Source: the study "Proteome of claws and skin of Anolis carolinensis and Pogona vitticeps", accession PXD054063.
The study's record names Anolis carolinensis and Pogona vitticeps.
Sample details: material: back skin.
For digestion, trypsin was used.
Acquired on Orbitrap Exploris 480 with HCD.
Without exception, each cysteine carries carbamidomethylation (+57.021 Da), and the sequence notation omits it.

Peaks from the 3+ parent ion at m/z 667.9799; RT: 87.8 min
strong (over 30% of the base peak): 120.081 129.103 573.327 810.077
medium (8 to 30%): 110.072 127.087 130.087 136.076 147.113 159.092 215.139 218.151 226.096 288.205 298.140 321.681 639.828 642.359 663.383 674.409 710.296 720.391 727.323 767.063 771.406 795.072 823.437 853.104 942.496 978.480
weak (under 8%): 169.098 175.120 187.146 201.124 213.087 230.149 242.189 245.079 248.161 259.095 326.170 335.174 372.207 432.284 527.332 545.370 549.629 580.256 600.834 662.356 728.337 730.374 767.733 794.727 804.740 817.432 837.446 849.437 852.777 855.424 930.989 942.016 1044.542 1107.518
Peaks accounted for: 147.113 -> y1, 248.161 -> y2, 573.327 -> y5, 720.391 -> y6, 849.437 -> y7, 978.480 -> y8, 1107.518 -> y9, 335.174 -> b2, 580.256 -> b4, 727.323 -> b5, 129.103 -> y1-H2O, 130.087 -> y1-NH3, 230.149 -> y2-H2O, 710.296 -> b5-NH3, 298.140 -> internal PAE, 326.170 -> internal PDL, 120.081 -> immonium F, 136.076 -> immonium Y
Top hit: YK(carb)MNFPAEEEFPDLTK
Confidence in the match: 0.45
Alternative assignments: (carb)-YKMNFPAEEEFPDLTK 0.45
The peaks do not settle the modification site.
From protein: Creatine kinase M-type (CKM, A0A6J0T6F6); Protein positions: 10-25